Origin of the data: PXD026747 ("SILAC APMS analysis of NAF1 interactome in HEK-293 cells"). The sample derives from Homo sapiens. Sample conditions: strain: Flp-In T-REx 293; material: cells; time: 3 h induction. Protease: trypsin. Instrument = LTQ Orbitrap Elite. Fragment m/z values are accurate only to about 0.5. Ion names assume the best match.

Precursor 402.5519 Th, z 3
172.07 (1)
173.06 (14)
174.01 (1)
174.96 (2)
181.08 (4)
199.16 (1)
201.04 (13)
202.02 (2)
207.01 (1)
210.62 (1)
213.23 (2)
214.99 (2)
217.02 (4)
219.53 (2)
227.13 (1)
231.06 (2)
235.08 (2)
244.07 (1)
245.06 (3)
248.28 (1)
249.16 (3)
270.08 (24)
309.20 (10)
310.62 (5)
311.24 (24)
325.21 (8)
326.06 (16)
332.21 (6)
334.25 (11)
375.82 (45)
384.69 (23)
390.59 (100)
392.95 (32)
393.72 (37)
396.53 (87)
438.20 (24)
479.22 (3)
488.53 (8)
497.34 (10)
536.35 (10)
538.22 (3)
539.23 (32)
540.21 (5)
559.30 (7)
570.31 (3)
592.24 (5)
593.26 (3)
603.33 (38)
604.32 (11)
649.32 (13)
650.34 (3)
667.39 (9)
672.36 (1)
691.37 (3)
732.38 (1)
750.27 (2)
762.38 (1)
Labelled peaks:
396.53,parent-H2O 3+
375.82,b6-H2O 2+
539.23,y4
270.08,y4 2+
438.20,y3
384.69,b6 2+
649.32,b5-H2O
334.25,b5 2+
309.20,y2
536.35,b4-H2O
667.39,b5
540.21,y4 M+1
181.08,y1
245.06,b2-NH3
213.23,b3 2+
Assignment: EK(+4)YEITEQR(+6) (near certain, 98%)
Modifications: a SILAC label on K2 and a heavy SILAC label on R9 | Formula: C45[13C]6H78[2H]4N14O19 | Calculated monoisotopic mass: 1204.6333 Da | Cleavages seen: 5 of 8 | Protein match: Large ribosomal subunit protein eL6 (RPL6, Q02878) | Taxon: Homo sapiens | Observed mass: 1204.634 Da | Residues the ladder does not order: E1-Y3, E4-I5